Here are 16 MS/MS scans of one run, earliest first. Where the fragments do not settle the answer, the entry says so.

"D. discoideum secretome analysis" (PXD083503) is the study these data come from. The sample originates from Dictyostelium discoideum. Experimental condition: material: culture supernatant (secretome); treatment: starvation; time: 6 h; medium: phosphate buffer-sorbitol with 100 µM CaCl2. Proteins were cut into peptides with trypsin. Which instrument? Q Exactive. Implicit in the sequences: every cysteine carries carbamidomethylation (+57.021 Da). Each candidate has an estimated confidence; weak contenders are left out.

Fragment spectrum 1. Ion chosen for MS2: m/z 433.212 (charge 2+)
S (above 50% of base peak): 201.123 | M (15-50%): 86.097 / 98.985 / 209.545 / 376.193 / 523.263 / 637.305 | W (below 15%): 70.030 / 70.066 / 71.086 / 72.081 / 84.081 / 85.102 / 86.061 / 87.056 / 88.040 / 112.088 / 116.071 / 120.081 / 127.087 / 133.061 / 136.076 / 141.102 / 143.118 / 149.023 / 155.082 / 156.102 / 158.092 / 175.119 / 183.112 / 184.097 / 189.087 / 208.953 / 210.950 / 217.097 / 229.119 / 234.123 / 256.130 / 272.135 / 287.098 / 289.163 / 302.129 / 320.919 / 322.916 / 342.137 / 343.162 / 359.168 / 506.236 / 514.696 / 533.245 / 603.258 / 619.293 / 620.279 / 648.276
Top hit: DINFSNR [99%]
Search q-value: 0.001
Source protein: Tyrosine specific protein phosphatases domain-containing protein (DDB_G0285459, Q54N75)
Position in protein: 219-225
Taxon: Dictyostelium discoideum
Stretches of unproven order: D1-I2
Peak identities:
* 86.097 = imm(L/I)
* 87.056 = imm(N)
* 88.040 = a1
* 112.088 = imm(R-NH3)
* 120.081 = imm(F)
* 158.092 = y1-NH3
* 175.119 = y1
* 201.123 = a2
* 229.119 = b2
* 272.135 = y2-NH3
* 289.163 = y2
* 343.162 = b3
* 359.168 = y3-NH3
* 376.193 = y3
* 506.236 = y4-NH3
* 523.263 = y4
* 619.293 = y5-H2O
* 620.279 = y5-NH3
* 637.305 = y5

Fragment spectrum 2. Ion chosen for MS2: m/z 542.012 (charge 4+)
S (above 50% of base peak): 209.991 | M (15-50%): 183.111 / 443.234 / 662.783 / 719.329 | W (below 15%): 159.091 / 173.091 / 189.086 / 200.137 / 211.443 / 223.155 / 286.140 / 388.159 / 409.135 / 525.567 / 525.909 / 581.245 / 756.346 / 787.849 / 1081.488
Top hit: QVLSYHIYCATDRDGNPR [60%]
Peak identities:
* 200.137 = a2
* 388.159 = int(SYH)
* 443.234 = y4
* 525.567 = y13^3+
* 581.245 = y10^2+
* 662.783 = y11^2+
* 719.329 = y12^2+
* 787.849 = y13^2+

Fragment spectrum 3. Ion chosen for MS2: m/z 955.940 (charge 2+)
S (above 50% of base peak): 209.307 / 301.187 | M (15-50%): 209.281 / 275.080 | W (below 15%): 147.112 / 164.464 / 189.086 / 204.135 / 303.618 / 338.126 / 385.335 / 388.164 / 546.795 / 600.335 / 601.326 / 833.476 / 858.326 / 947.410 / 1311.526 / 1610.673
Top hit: CNIWEHNEIDTPTPGK [90%]
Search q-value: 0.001
Stretches of unproven order: C1-N2, W4-D10, T11-T13
Peak identities:
* 147.112 = y1
* 204.135 = y2
* 275.080 = b2
* 301.187 = y3
* 388.164 = b3
* 600.335 = y6
* 1311.526 = b10
* 1610.673 = b13

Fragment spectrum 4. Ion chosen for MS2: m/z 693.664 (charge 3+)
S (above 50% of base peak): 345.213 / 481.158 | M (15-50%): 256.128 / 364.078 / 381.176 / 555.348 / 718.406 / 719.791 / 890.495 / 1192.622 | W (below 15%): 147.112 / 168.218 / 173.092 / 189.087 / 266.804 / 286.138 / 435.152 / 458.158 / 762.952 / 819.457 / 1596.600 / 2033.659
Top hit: NDNNLCGVSSQATYPIPTK [90%]
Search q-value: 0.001
Source protein: Counting factor associated protein D (cfaD, Q54TR1)
Position in protein: 512-530
Taxon: Dictyostelium discoideum
Stretches of unproven order: N1-N4, L5-V8, S9-Q11, P15-I16, P17-T18
Peak identities:
* 147.112 = y1
* 173.092 = int(AT)
* 345.213 = y3
* 458.158 = b4
* 555.348 = y5
* 718.406 = y6
* 819.457 = y7
* 890.495 = y8
* 1192.622 = y11

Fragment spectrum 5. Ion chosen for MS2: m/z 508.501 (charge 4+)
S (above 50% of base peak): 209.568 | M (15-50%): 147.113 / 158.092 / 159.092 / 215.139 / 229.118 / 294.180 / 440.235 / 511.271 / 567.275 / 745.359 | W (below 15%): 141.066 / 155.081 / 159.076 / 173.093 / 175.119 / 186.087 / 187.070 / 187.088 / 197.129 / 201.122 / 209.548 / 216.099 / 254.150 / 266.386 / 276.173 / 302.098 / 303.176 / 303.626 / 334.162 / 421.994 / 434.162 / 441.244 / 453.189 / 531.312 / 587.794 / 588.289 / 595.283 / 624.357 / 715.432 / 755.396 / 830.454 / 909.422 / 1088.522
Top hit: EAVEIWEHKNDLSADFK [90%]
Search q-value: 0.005
Source protein: Secreted protein A (p17, O77257)
Position in protein: 128-144
Taxon: Dictyostelium discoideum
Stretches of unproven order: E1-I5, W6-E7, H8-K9, N10-L12, S13-D15
Peak identities:
* 147.113 = y1
* 159.092 = imm(W)
* 173.093 = a2
* 294.180 = y2
* 453.189 = int(WEH)
* 567.275 = y5
* 587.794 = y10^2+
* 745.359 = y12^2+
* 909.422 = y8

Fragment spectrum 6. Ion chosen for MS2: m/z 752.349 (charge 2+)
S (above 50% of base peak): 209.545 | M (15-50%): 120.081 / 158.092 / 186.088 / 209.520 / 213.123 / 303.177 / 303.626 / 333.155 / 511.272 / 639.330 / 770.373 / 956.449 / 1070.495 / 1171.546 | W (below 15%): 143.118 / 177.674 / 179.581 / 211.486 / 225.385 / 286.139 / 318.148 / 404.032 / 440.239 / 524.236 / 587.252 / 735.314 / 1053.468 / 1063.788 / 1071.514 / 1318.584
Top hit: NAFTNWMQAHQR [99%]
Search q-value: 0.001
Source protein: Cysteine proteinase 4 (cprD, P54639)
Position in protein: 28-39
Taxon: Dictyostelium discoideum
Stretches of unproven order: N1-A2, Q11-R12
Peak identities:
* 120.081 = imm(F)
* 158.092 = a2
* 186.088 = b2
* 303.177 = y2
* 333.155 = b3
* 440.239 = y3
* 511.272 = y4
* 639.330 = y5
* 770.373 = y6
* 956.449 = y7
* 1053.468 = y8-NH3
* 1070.495 = y8
* 1171.546 = y9

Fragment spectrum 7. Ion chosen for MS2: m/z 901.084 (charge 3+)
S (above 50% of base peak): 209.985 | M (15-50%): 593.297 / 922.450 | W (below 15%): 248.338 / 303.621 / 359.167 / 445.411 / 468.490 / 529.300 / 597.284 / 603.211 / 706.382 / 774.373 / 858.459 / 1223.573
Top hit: LCASGSVVEQCSTVDSVTDLPTTM[Oxidation]K [60%]
Peak identities:
* 593.297 = y5
* 706.382 = y6
* 774.373 = b8
* 922.450 = y8
* 1223.573 = y11

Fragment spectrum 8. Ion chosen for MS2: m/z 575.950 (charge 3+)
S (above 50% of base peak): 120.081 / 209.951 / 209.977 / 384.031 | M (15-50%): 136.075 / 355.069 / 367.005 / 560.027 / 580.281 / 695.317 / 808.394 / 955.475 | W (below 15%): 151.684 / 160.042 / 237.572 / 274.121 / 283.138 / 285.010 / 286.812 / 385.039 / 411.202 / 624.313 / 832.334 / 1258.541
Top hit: VNPANQFFIDQYNR [90%]
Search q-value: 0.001
Source protein: Endoglycoceramidase (DDB_G0270074, Q55CF6)
Position in protein: 29-42
Taxon: Dictyostelium discoideum
Stretches of unproven order: V1-Q6, Q11-R14
Peak identities:
* 120.081 = imm(F)
* 136.075 = imm(Y)
* 411.202 = int(PANQ)
* 580.281 = y4
* 624.313 = b6
* 695.317 = y5
* 808.394 = y6
* 955.475 = y7

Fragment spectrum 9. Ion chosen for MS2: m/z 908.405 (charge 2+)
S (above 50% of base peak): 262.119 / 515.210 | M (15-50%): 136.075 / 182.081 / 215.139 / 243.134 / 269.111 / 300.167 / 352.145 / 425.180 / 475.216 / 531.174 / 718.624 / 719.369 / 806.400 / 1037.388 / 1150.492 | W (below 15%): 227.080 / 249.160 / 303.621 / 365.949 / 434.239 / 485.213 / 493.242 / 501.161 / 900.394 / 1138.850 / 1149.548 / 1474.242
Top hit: ELYNM[Oxidation]DDLSPTSWTK [90%]
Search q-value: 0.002
Source protein: Sphingomyelin phosphodiesterase A (sgmA, Q55C09)
Position in protein: 515-529
Taxon: Dictyostelium discoideum
Stretches of unproven order: E1-L2, Y3-M5, D6-L8, P10-S12, W13-K15
Peak identities:
* 136.075 = imm(Y)
* 215.139 = a2
* 243.134 = b2
* 434.239 = y3
* 719.369 = y6
* 806.400 = y7
* 1149.548 = y10

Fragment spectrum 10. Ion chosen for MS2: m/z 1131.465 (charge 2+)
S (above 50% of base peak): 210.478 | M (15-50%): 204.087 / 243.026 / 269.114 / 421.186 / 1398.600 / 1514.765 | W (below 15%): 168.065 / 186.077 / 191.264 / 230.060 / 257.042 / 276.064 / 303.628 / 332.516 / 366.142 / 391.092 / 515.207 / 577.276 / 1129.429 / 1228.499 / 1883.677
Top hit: MDCDLTQGLVCDYNGVCNK [90%]
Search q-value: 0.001
Source protein: Uncharacterized protein (DDB_G0285923, Q54MI4)
Position in protein: 530-548
Taxon: Dictyostelium discoideum
Stretches of unproven order: M1-Q7, G8-L9, C11-N14, G15-V16, C17-K19
Peak identities:
* 421.186 = y3
* 577.276 = y5
* 1129.429 = y9
* 1228.499 = y10
* 1398.600 = y12

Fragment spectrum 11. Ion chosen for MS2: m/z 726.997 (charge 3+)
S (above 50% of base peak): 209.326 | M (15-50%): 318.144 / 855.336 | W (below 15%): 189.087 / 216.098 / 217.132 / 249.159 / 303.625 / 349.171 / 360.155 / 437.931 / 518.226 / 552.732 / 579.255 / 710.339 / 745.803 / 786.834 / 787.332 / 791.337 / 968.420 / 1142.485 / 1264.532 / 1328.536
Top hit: ATYLGTPFDASSLEM[Oxidation]TESDK [90%]
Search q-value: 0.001
Source protein: Cysteine proteinase 7 (cprG, Q94504)
Position in protein: 87-106
Taxon: Dictyostelium discoideum
Stretches of unproven order: A1-T6, P7-F8, D9-A10, E14-M15, T16-E17, S18-K20
Peak identities:
* 318.144 = b3-H2O
* 349.171 = y3
* 360.155 = int(PFD)
* 518.226 = int(PFDAS)
* 579.255 = y5
* 786.834 = y14^2+
* 787.332 = y14^2+ iso1
* 791.337 = y7-CH4SO
* 855.336 = y7
* 968.420 = y8
* 1142.485 = y10
* 1328.536 = y12

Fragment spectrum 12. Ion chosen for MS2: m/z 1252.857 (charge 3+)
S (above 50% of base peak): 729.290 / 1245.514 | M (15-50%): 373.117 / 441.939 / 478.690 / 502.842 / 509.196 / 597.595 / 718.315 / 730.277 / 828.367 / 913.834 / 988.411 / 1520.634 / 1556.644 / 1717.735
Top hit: CIQFSCNEATGCQQSAVVCPDVGSCLVGYCDSK [60%]
Peak identities:
* 373.117 = int(CPD)
* 509.196 = y4
* 729.290 = y6
* 828.367 = y7
* 1245.514 = y11
* 1556.644 = y14

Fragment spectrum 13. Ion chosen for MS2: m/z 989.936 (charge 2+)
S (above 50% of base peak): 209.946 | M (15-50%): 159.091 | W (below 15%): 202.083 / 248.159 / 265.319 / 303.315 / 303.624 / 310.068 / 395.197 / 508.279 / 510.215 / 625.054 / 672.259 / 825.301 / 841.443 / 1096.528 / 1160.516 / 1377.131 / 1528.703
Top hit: NSWGTSWGM[Oxidation]DGYILM[Oxidation]TK [90%]
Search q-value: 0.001
Source protein: Cysteine proteinase 7 (cprG, Q94504)
Position in protein: 423-439
Taxon: Dictyostelium discoideum
Stretches of unproven order: N1-S2, W3-W7, G8-D10, G11-I13, T16-K17
Peak identities:
* 159.091 = imm(W)
* 202.083 = b2
* 248.159 = y2
* 395.197 = y3
* 508.279 = y4
* 841.443 = y7
* 1096.528 = y10-CH4SO
* 1160.516 = y10

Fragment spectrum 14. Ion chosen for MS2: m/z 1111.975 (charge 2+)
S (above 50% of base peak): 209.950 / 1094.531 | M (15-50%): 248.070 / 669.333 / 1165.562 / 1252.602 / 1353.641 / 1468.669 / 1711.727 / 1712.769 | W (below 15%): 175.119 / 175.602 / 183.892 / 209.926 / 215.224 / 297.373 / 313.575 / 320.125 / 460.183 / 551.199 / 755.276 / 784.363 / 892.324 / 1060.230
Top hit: SCYTGWDTSAPNVDSMYLR [99%]
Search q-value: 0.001
Source protein: Saposin B-type domain-containing protein (DDB_G0272785, Q86B07)
Position in protein: 298-316
Taxon: Dictyostelium discoideum
Stretches of unproven order: S1-C2, Y3-W6, P11-V13, S15-L18
Peak identities:
* 175.119 = y1
* 248.070 = b2
* 460.183 = int(TGWD)
* 551.199 = b5-H2O
* 669.333 = y5
* 755.276 = b6
* 784.363 = y6
* 1094.531 = y9
* 1165.562 = y10
* 1252.602 = y11
* 1353.641 = y12
* 1468.669 = y13

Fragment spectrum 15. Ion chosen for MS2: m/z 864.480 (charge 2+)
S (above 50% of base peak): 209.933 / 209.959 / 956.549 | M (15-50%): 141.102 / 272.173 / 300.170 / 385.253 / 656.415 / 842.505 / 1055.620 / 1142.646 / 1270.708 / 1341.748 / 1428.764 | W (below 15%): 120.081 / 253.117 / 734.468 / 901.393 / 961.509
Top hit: LWSAQSVNSVSLALPR [99%]
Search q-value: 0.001
Source protein: Beta-hexosaminidase subunit A1 (hexa1, P13723)
Position in protein: 467-482
Taxon: Dictyostelium discoideum
Stretches of unproven order: L1-W2, S9-V10, S11-A13, P15-R16
Peak identities:
* 272.173 = y2
* 300.170 = b2
* 385.253 = y3
* 656.415 = y6
* 842.505 = y8
* 956.549 = y9
* 1055.620 = y10
* 1142.646 = y11
* 1270.708 = y12
* 1341.748 = y13
* 1428.764 = y14

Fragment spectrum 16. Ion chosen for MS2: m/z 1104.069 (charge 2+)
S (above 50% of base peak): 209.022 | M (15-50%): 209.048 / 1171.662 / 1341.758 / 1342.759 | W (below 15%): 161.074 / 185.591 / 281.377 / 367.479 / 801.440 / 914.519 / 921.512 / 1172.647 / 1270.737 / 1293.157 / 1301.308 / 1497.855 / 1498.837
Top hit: SSNYNGSGVAVGSIIGDLIQGAK [90%]
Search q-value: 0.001
Source protein: Secreted protein A (p17, O77257)
Position in protein: 152-174
Taxon: Dictyostelium discoideum
Stretches of unproven order: S1-S7, G8-V9, G12-I14, G16-K23
Peak identities:
* 801.440 = y8
* 914.519 = y9
* 1171.662 = y12
* 1270.737 = y13
* 1341.758 = y14
* 1342.759 = y14 iso1
* 1497.855 = y16